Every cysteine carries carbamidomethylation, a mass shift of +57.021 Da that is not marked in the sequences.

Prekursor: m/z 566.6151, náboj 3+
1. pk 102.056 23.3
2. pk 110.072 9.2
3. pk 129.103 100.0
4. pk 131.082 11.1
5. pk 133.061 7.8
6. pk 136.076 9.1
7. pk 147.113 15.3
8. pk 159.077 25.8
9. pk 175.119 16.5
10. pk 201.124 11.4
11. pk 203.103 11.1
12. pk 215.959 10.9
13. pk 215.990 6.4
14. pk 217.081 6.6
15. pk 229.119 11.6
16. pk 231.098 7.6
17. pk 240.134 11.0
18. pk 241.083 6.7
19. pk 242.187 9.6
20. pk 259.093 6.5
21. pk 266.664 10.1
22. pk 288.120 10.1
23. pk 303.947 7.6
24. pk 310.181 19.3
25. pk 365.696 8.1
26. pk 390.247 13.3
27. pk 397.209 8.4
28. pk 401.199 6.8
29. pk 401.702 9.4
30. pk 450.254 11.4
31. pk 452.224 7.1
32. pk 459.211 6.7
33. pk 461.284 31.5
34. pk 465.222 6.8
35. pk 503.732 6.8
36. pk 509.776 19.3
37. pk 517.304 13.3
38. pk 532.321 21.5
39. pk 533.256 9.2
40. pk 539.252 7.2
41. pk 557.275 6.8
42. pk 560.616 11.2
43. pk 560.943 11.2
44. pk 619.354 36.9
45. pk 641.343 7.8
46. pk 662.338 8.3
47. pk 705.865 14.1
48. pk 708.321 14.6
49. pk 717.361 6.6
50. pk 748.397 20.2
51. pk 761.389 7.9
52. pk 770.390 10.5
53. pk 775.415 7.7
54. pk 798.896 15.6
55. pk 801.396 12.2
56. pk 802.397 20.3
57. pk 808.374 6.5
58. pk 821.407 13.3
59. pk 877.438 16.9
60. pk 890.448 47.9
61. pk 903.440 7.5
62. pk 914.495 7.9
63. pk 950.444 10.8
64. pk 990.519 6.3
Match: TGEEKYIEESAASKR
Estimated probability: 99%
Modified residues: none
Chemical formula: C71H116N20O28
Matched intensity: 49%
Backbone bonds with an ion: 12 of 14
Species: Mus musculus
Measured neutral mass: 1696.823 Da
Stretches of unproven order: K5-Y6, S13-K14
Fragment annotation: y6 = 619.354; y4 = 461.284; b2 = 159.077; Imm-E = 102.056; y5 = 532.321; y7 = 748.397; y6++ = 310.181; y8 = 877.438; y1 = 175.119; y14++ = 798.896; b6 = 708.321; y12++ = 705.865; b7 = 821.407; y3 = 390.247; precursor-H2O+++ = 560.616; precursor-NH3+++ = 560.943; a2 = 131.082; b8 = 950.444; y13++ = 770.390; y5++ = 266.664; b3 = 288.120; Imm-Y = 136.076; y7-H2O++ = 365.696; y13-H2O++ = 761.389; y11++ = 641.343; int EE-CO = 231.098; int IEES = 459.211; int EE-H2O = 241.083; int ES = 217.081; int EE = 259.093; y9 = 990.519

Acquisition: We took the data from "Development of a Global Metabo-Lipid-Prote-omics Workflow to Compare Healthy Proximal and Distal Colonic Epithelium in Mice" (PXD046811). The sample was obtained from Mus musculus. Experimental condition: genotype: wild type; health: healthy. The digesting enzyme was trypsin. Fragmentation was carried out by HCD, with Q Exactive HF-X as the instrument.